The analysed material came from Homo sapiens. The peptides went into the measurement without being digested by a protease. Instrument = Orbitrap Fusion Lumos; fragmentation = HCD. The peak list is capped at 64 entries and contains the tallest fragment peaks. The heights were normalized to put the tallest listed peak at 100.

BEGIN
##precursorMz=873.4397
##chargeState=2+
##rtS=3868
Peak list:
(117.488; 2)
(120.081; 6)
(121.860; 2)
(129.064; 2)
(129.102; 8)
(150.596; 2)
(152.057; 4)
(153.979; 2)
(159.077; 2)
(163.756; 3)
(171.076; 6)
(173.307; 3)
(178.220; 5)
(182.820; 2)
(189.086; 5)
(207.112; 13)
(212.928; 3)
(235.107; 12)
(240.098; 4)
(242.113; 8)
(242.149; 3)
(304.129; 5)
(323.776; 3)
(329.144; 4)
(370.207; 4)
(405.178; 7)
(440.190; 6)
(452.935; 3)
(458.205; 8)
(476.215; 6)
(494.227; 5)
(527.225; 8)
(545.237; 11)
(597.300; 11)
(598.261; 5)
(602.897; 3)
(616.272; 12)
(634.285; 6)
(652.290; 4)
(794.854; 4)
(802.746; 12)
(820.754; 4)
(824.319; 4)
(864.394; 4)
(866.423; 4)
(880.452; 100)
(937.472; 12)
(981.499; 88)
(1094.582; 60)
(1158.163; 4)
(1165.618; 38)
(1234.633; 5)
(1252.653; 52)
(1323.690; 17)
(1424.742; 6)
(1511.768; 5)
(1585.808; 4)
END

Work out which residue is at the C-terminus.
Phenylalanine (F).

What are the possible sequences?
SFSTASAITPSVSRTSF [0.99]

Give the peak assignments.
{"imm F": 120.081, "internal-AS": 159.077, "internal-ST-18": 171.076, "internal-ST": 189.086, "a2": 207.112, "b2": 235.107, "b3-18": 304.129, "b4-18": 405.178, "b5-18": 476.215, "b5": 494.227, "y5": 597.300, "b7-18": 634.285, "b7": 652.290, "b9": 866.423, "y8": 880.452, "y9": 981.499, "y10": 1094.582, "y11": 1165.618, "y12-18": 1234.633, "y12": 1252.653, "y13": 1323.690, "y14": 1424.742, "y15": 1511.768}

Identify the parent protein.
Keratin, type II cytoskeletal 5 (KRT5, P13647), residues 16 to 32.

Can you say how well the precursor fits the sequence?
Error in ppm: +1.0 (calculated m/z 873.4389).

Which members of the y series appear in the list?
y5, y8, y9, y10, y11, y12, y13, y14 and y15.